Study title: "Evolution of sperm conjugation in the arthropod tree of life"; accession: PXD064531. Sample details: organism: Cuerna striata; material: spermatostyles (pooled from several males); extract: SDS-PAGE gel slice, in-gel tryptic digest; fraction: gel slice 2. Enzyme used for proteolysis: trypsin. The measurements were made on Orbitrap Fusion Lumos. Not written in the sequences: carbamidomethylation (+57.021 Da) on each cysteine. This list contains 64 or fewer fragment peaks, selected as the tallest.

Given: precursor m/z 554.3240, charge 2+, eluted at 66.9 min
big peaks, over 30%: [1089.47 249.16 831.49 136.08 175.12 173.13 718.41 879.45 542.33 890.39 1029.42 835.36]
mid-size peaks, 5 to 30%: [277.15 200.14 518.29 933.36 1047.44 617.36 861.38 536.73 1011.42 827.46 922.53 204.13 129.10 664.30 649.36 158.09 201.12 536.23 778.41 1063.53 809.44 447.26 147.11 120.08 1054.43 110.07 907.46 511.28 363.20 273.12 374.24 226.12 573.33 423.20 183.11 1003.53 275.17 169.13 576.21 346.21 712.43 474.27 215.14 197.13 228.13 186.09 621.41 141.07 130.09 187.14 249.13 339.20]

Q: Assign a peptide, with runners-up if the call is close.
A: YLLTVATAAGK (0.99)

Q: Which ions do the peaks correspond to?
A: y1+ at 147.11 | y2+ at 204.13 | y3+ at 275.17 | y4+ at 346.21 | y5+ at 447.26 | y6+ at 518.29 | y7+ at 617.36 | y8+ at 718.41 | y9+ at 831.49 | b2+ at 277.15 | y1-H2O+ at 129.10 | y1-NH3+ at 130.09 | a2+ at 249.16 | imm. Y at 136.08

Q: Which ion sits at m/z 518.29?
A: That peak, m/z 518.29, is y6+: the last 6 residues (ATAAGK), charge 1+.

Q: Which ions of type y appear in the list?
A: y1, y2, y3, y4, y5, y6, y7, y8 and y9.